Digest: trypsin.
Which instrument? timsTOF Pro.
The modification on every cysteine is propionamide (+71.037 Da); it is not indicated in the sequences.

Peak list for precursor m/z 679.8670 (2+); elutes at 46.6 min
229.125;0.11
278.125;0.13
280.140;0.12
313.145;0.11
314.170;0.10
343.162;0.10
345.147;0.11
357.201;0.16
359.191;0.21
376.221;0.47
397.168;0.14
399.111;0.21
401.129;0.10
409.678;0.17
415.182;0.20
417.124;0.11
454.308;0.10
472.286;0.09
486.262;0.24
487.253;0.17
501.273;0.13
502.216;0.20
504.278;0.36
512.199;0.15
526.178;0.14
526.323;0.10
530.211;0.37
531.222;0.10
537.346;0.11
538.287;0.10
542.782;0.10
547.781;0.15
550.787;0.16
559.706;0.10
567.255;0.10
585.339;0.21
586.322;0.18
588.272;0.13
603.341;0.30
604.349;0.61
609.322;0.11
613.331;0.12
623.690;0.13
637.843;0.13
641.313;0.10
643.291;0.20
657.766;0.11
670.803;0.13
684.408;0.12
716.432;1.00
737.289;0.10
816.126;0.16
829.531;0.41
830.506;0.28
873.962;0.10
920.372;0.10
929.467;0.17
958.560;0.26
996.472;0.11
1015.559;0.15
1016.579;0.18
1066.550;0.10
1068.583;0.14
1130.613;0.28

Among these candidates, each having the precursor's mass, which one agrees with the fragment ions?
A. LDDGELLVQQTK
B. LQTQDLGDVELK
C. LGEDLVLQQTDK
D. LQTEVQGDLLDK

A, which is LDDGELLVQQTK. Series b and y, matched ions: 9 for A, 1 for B, 1 for C and 1 for D.

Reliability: 99%
Fragment matches:
y3-NH3 359.191
y3 376.221
DGEL internal 415.182
DDGE internal 417.124
y4-H2O 486.262
y4-NH3 487.253
a5 502.216
y4 504.278
b5-H2O 512.199
b5 530.211
y5-H2O 585.339
y5-NH3 586.322
y5 603.341
b6 643.291
y6 716.432
y7 829.531
y8 958.560
y10 1130.613